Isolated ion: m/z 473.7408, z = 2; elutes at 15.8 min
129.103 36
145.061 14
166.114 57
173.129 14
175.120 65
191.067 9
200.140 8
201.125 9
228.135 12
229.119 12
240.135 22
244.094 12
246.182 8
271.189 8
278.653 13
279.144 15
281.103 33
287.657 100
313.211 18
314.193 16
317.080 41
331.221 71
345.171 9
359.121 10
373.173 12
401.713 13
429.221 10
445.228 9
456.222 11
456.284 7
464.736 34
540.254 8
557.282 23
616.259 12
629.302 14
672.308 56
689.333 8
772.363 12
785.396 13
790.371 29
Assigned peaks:
b(2) 145.061
int. SL-CO 173.129
y(1) 175.120
int. SL 201.125
int. LD 229.119
b(3)-H2O 240.135
int. DQ 244.094
y(4)-H2O^2+ 278.653
y(4)-NH3^2+ 279.144
y(4)^2+ 287.657
y(2)-H2O 313.211
y(2)-NH3 314.193
y(2) 331.221
y(5)^2+ 345.171
int. DQD 359.121
b(4) 373.173
y(6)^2+ 401.713
y(3)-NH3 429.221
y(7)^2+ 445.228
precursor-H2O^2+ 464.736
y(4)-NH3 557.282
b(6) 616.259
y(5)-NH3 672.308
y(5) 689.333
b(7) 772.363
y(6)-NH3 785.396
Candidate peptides:
- GSLDQDRR, probability 99%
Modifications: none; Molecular formula: C36H63N15O15; Calculated mass: 945.4628 Da; Precursor error: +4.5 ppm; Intensity explained: 68%; Bonds covered: 6 of 7; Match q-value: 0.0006; Organism: Homo sapiens; Neutral mass: 945.467 Da; Residues the ladder does not order: Q5-D6

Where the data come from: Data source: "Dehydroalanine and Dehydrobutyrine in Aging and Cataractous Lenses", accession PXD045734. Species: Homo sapiens. The sample: material: lens fiber cells; extract: urea-insoluble fraction; lens region: inner nucleus. The protease here was trypsin. Note that the data were acquired on Q Exactive with HCD fragmentation.